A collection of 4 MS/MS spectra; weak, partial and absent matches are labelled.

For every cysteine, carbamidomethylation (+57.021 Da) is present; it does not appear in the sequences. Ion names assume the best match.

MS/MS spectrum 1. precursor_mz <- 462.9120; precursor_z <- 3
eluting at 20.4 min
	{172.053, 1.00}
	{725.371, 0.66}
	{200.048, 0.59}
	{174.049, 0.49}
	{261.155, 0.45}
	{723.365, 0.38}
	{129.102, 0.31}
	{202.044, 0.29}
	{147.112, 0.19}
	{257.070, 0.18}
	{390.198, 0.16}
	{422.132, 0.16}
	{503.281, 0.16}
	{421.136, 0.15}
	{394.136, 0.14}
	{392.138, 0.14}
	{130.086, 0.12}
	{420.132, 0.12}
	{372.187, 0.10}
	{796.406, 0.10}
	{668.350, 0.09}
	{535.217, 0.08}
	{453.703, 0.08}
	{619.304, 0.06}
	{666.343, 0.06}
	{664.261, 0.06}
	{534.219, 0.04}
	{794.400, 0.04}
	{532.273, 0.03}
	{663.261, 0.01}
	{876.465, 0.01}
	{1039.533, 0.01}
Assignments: none
Candidate sequences: unassigned

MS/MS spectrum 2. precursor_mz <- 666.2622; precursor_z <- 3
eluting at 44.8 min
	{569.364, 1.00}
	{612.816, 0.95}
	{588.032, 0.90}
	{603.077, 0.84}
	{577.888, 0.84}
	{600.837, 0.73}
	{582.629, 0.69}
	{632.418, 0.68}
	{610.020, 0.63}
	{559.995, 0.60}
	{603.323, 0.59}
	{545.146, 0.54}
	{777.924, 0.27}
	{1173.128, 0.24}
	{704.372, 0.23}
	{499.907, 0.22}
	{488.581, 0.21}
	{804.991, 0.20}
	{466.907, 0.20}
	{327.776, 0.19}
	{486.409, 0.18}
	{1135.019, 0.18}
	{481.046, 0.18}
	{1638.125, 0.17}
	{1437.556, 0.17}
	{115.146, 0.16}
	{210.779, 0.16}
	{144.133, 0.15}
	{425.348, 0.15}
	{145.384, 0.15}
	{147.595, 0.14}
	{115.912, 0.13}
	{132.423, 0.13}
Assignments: none
Candidate sequences: none found

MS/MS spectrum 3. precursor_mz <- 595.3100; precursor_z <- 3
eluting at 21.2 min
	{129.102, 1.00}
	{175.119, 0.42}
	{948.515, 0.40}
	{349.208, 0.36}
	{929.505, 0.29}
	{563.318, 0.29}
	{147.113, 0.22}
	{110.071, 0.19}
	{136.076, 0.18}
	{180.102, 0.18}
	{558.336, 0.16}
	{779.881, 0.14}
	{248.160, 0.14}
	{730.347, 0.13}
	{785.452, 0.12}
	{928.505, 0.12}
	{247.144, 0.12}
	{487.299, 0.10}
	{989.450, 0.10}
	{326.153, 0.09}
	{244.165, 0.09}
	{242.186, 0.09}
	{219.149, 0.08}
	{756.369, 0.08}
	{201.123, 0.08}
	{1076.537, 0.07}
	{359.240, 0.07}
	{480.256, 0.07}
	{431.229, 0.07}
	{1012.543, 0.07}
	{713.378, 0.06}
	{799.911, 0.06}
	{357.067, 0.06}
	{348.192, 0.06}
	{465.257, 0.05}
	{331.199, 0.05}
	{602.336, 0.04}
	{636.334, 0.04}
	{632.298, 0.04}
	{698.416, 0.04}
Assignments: 129.102 -> y1-H2O; 147.113 -> y1; 244.165 -> y2; 636.334 -> y11++; 756.369 -> y13-NH3++
Candidate sequences: {"AALQEEEQASKQINPK": "possible"}

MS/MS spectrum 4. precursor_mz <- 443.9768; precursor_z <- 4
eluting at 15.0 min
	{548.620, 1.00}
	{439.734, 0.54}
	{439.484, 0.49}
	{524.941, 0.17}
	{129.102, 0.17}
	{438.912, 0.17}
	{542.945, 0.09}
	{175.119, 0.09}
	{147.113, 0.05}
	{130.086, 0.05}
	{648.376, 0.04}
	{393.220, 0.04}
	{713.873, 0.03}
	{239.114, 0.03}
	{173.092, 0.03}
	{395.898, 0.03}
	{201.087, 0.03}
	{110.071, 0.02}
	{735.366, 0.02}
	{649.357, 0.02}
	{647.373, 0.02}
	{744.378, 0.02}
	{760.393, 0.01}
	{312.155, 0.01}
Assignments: none
Candidate sequences: unidentified

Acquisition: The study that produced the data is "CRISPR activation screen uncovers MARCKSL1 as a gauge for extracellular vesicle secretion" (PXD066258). The sample is from Homo sapiens. The proteins had been digested by trypsin. Which fragmentation method? HCD.